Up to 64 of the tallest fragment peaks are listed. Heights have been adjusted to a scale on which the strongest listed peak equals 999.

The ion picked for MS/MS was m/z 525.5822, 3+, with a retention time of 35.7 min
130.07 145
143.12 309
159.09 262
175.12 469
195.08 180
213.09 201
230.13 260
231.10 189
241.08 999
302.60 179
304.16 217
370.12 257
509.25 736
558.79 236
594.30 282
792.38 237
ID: EEEAVEAVREEER
Probability: 90%
Could also be: n/a
Modified residues: none
Elemental formula: C63H103N19O28
Explained intensity: 66%
Bond coverage: 5 of 12
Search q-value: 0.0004
Order not fixed by the main ion series: E6-E11
Annotated peaks:
- 175.12: y1 +R
- 304.16: y2 +E
- 509.25: y8^2
- 558.79: y9^2 +V
- 594.30: y10^2 +A
- 241.08: b2-18
- 370.12: b3-18
- 231.10: a2

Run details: Source species: Microbacterium sp. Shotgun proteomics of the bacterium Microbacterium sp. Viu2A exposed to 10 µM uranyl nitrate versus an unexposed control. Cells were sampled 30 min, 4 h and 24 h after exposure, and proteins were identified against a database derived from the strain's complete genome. The sample: strain: Viu2A. The proteins underwent trypsin digestion. Instrument of acquisition: Q Exactive HF.